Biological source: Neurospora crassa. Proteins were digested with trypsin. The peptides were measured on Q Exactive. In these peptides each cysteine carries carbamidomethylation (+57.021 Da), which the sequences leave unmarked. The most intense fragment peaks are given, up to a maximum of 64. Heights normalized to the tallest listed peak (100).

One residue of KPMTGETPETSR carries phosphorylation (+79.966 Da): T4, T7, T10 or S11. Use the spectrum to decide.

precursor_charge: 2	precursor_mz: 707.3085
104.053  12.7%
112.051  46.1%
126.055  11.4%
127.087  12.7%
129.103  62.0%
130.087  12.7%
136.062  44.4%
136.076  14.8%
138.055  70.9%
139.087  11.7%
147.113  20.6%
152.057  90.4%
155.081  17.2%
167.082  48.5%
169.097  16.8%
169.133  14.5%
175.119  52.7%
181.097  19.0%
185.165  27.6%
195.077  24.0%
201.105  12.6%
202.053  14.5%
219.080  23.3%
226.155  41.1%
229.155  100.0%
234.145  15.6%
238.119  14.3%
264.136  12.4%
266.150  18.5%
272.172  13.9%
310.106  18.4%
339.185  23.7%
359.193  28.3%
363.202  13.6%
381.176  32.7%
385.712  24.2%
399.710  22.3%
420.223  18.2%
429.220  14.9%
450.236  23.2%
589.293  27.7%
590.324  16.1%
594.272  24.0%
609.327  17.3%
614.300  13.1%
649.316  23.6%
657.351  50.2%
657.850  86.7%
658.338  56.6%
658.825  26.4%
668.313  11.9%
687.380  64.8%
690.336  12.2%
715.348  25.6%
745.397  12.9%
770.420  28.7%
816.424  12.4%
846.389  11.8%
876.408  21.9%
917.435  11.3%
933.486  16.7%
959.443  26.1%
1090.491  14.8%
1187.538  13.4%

Agreement with y6+ at 690.336 and y8+ at 876.408 is found for T4 but not for T7. The site that agrees with y3+ at 363.202, y5+ at 589.293 and y8+ at 876.408 is T4 and not T10. Placement on T4 fits y3+ at 363.202, y5+ at 589.293 and y8+ at 876.408; placement on S11 does not. Site: T4. Peptide: KPMT[Phospho]GETPETSR.

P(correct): 99%
Peak labels: 104.05 -> imm. M; 175.12 -> y1+; 226.16 -> b2+; 339.19 -> b3-H2O+; 363.20 -> y3+; 589.29 -> y5+; 594.27 -> y11-H3PO4++; 690.34 -> y6+; 876.41 -> y8+; 959.44 -> y9-H3PO4+; 1090.49 -> y10-H3PO4+; 1187.54 -> y11-H3PO4+